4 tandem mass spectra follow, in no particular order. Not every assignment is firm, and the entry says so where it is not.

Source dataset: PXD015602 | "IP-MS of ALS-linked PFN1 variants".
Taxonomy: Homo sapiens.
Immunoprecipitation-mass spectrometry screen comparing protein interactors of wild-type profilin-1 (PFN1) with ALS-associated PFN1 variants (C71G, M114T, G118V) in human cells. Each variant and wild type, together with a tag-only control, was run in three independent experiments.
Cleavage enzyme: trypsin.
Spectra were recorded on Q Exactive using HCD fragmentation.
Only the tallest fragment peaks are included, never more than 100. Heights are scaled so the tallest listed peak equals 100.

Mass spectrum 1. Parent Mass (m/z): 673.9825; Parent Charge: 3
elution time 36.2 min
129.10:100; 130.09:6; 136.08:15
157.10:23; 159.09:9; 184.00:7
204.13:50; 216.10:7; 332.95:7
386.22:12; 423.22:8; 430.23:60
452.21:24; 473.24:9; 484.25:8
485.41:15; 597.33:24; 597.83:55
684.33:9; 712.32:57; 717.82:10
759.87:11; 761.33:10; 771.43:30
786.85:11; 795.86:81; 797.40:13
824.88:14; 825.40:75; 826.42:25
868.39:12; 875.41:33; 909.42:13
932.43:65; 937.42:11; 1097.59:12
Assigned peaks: 204.13 is y2 +GK, 430.23 is y4 +PE, 824.88 is y15²⁺, 875.41 is y16²⁺ +T, 932.43 is y17²⁺ +N, 157.10 is b2 +GV, 795.86 is b15²⁺, 937.42 is b18²⁺ +PEG, 130.09 is y1-NH3, 684.33 is y6-NH3, 786.85 is b15-H2O²⁺, 129.10 is a2, 216.10 is internal-NT, 136.08 is imm Y
Possible sequences:
1. GVNTGAVGSYIYDRDPEGK and a sodium ion in place of a proton (+21.982 Da), position not fixed by the fragments, 40%
Observed mass: 2018.926 Da

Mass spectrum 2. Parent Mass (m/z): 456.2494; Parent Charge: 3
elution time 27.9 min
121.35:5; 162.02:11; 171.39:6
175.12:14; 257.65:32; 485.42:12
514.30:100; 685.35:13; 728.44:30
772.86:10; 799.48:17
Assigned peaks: 175.12 is y1 +R, 514.30 is y4 +PLE, 257.65 is y4²⁺
Possible sequences:
1. NPDNRRVPLER isolated at M+1, 50%
Observed mass: 1365.726 Da (M+1 peak)

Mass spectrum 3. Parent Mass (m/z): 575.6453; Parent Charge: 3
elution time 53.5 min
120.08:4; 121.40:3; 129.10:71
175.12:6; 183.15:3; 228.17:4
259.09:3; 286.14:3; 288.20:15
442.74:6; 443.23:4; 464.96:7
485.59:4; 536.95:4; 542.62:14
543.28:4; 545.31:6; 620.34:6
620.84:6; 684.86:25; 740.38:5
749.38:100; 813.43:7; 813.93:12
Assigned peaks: 175.12 is y1 +R, 288.20 is y2 +L, 813.43 is y6, 442.74 is y7²⁺ +A, 620.34 is y10²⁺ +IIE, 684.86 is y11²⁺ +E, 749.38 is y12²⁺ +E, 542.62 is y13³⁺ +K, 228.17 is b2 +VK, 740.38 is y12-H2O²⁺, 259.09 is internal-EE, 120.08 is imm F, 620.84 is y10²⁺ 13C
Possible sequences:
1. VKEEIIEAFVQELR, carrying a sodium ion in place of a proton (+21.982 Da) at an undetermined site, 90%
From protein: Vasodilator-stimulated phosphoprotein (VASP, P50552)
Observed mass: 1723.914 Da

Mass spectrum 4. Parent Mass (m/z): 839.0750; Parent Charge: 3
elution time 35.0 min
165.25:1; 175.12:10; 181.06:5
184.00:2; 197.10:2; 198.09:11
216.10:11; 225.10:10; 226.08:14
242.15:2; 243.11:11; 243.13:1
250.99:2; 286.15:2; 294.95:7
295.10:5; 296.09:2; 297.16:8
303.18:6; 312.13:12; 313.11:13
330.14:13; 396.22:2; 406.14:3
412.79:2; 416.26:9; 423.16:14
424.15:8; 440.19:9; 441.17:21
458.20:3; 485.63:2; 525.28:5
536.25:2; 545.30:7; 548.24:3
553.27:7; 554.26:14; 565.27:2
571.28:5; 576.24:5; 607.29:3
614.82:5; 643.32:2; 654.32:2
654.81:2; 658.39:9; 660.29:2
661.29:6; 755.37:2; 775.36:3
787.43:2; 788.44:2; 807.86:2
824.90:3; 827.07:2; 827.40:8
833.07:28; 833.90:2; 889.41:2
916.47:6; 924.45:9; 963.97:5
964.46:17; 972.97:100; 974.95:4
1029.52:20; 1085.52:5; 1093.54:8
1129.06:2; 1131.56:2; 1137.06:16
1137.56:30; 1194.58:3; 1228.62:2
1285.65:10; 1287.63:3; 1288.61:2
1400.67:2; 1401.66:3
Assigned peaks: none
Possible sequences: not identified
Observed mass: 2514.203 Da